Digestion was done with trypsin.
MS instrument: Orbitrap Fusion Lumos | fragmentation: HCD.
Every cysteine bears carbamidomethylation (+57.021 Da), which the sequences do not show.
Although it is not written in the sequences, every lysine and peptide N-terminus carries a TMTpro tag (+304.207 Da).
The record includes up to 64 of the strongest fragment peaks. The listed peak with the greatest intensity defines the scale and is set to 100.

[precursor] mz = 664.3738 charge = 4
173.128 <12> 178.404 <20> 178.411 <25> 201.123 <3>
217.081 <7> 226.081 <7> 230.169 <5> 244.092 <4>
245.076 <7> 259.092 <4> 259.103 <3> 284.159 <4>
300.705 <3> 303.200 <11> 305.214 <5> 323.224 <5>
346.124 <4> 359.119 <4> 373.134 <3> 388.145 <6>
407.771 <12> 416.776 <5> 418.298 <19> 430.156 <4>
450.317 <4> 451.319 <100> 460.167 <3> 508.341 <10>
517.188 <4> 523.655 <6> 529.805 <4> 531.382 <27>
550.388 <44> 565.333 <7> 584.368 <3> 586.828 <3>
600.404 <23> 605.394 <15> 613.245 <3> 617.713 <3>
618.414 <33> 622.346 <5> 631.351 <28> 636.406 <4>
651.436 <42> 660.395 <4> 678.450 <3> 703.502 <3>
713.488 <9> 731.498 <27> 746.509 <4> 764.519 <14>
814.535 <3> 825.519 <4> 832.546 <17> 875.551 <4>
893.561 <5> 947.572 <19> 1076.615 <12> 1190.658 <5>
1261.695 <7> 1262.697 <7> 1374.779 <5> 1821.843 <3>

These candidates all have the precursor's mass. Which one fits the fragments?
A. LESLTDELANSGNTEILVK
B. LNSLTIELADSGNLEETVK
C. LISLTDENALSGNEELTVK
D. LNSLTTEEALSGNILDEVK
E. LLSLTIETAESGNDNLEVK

C, that is, LISLTDENALSGNEELTVK. Ion types: b and y; matched: 3 for A, 5 for B, 15 for C, 3 for D and 7 for E.

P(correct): 99%
Annotated peaks:
ion	m/z
y(1)	451.32
y(2)	550.39
y(3)	651.44
y(4)	764.52
y(5)	893.56
b(1)	418.30
b(2)	531.38
b(3)	618.41
b(4)	731.50
b(5)	832.55
b(6)	947.57
b(7)	1076.62
b(8)	1190.66
b(9)	1261.70
b(10)	1374.78
y(4)-H2O	746.51
y(5)-H2O	875.55
y(9)-H2O	1262.70
b(3)-H2O	600.40
b(4)-H2O	713.49
b(5)-H2O	814.54
a(4)	703.50
int. IS-CO	173.13
int. IS	201.12
int. TD	217.08
int. EN-H2O	226.08
int. EN	244.09
int. DE	245.08
int. EE	259.09
int. SGN	259.10
int. TDE	346.12
int. DEN	359.12
int. NEE	373.13
int. SGNE	388.15
int. DENA	430.16
int. TDEN	460.17
tag ion	305.21